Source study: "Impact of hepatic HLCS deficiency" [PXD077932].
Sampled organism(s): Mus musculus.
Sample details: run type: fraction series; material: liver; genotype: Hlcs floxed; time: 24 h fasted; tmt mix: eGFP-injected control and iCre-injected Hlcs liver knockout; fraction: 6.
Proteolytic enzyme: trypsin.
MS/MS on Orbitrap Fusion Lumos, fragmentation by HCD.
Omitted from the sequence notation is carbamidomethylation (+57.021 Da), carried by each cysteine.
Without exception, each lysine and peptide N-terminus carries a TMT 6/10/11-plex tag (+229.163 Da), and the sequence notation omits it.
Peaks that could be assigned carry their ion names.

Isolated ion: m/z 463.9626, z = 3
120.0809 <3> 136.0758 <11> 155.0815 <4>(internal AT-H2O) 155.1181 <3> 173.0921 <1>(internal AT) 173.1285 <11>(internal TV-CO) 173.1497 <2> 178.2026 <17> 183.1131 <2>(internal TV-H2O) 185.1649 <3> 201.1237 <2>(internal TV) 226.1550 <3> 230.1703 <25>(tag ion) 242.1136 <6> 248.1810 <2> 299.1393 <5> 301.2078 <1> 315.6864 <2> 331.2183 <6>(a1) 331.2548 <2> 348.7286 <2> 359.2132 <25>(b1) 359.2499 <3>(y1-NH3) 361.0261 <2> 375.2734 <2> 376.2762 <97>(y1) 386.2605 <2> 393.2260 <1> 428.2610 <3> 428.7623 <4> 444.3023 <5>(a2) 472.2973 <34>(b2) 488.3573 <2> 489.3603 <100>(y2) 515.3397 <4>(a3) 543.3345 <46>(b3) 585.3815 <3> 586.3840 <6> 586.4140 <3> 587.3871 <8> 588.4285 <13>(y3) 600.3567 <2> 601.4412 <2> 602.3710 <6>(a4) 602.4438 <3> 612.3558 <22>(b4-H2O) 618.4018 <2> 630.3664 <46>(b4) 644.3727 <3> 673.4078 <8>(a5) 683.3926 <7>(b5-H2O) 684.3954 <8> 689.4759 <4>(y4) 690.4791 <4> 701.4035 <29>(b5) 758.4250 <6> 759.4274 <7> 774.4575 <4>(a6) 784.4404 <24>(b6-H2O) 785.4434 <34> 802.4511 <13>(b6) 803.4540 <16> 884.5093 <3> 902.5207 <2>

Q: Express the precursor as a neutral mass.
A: 1388.866 Da, where the mass equals 3 times (m/z − 1.00728).

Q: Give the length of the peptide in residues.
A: A total of 9 residues.

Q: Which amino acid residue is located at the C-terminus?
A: The residue is lysine (K).

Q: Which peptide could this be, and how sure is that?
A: ELASATVIK, probability 99%

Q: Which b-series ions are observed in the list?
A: b1, b2, b3, b4, b5 and b6.

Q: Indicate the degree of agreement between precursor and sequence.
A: From the calculated m/z, 463.9621, an error of +1.1 ppm follows.